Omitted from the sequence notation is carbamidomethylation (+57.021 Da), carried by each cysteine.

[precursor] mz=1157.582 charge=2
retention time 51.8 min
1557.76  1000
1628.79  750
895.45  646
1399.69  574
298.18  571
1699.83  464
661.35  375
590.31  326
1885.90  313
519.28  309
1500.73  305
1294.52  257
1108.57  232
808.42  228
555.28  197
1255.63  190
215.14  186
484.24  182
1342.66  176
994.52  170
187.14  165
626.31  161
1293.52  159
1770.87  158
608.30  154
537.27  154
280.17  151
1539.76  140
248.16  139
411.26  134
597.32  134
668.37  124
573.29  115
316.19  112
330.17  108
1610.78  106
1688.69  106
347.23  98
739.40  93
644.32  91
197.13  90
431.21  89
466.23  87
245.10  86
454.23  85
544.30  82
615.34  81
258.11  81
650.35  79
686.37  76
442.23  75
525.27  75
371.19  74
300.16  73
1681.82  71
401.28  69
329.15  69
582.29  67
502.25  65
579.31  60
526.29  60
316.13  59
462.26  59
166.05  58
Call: ITTIN[+0.9840]AAAGTGSFNVSFAAGDVTK
Match confidence: 99%
Molecular formula: C101H160N26O36; Bonds covered: 21 of 23; From protein: Flagellin (fliC, Q0JYN2); Residues: 186-209; Protein's organism: Cupriavidus necator
Identified fragments:
mz,ion
1557.76,y16
1628.79,y17
895.45,y9
1399.69,y14
298.18,b3-H2O
1699.83,y18
661.35,y7
590.31,y6
1885.90,y20
519.28,y5
1500.73,y15
1108.57,y11
808.42,y8
1255.63,y12
215.14,b2
1342.66,y13
994.52,y10
187.14,a2
1770.87,y19
1539.76,y16-H2O
248.16,y2
411.26,b4-H2O
597.32,b6-H2O
668.37,b7-H2O
573.29,y6-NH3
316.19,b3
330.17,int TIN[+0.9840]
1610.78,y17-H2O
347.23,y3
739.40,b8-H2O
644.32,y7-NH3
197.13,b2-H2O
431.21,int TTIN[+0.9840]
544.30,b5
615.34,b6
258.11,int N[+0.9840]AA
686.37,b7
371.19,int IN[+0.9840]AA
300.16,int IN[+0.9840]A
1681.82,y18-H2O
329.15,int N[+0.9840]AAA
502.25,y5-NH3
526.29,b5-H2O
462.26,y4

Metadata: organism=Cupriavidus necator H16. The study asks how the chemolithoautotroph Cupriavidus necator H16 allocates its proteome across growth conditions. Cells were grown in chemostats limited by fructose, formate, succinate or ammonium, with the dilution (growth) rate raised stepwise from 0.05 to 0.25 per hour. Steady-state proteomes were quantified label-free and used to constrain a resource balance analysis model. Recorded for this sample: strain: H16 (DSM 428); genome: GCA_000009285.2; material: whole cells; setting: chemostat steady state; medium: minimal medium, ammonium limitation (fructose carbon source); dilution rate: 0.20 per hour. The protease used was trypsin. The measurements used Q Exactive HF as the mass spectrometer and HCD for fragmentation.